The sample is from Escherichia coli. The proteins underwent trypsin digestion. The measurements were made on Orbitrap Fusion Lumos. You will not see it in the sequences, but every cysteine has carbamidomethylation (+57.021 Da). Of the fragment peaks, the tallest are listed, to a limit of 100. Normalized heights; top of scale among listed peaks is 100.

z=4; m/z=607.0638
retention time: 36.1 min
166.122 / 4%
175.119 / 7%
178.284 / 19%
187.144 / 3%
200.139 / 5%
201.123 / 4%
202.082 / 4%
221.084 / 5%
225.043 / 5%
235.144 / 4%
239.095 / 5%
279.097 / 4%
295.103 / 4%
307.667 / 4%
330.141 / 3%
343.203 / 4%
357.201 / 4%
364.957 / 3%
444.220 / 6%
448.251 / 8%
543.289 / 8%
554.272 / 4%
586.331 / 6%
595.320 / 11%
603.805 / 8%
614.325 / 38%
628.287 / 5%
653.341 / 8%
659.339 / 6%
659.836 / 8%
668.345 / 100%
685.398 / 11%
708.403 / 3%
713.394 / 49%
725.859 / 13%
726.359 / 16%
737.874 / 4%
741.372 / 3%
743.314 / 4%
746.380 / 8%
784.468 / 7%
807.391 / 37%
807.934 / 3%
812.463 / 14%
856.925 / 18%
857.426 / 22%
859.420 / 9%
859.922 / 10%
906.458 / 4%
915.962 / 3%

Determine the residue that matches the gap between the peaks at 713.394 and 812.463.
The gap amounts to 99.069; the matching residue is valine (V) at residue mass 99.068.

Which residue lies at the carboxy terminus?
Arginine, written R.

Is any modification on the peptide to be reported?
No modifications to list.

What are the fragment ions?
175.119 y1
448.251 y4
595.320 y5
708.403 y6
668.345 y11^2
725.859 y12^2
807.391 y13^2
856.925 y14^2
906.458 y15^2
444.220 b4
543.289 b5
614.325 b6
307.667 b6^2
713.394 b7
357.201 b7^2
812.463 b8
737.874 b13^2
859.420 b15^2
915.962 b16^2
659.339 y11-H2O^2
586.331 a6
685.398 a7
784.468 a8
279.097 int(YD)
628.287 int(PMRNE)
741.372 int(PMRNEL)
659.836 y11-H2O^2 iso1
726.359 y12^2 iso1
857.426 y14^2 iso1
859.922 b15^2 iso1

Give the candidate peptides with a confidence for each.
GRTEVAVVYDPMRNELFTATR - 99%

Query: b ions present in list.
b4, b5, b6, b7, b8, b13, b15 and b16.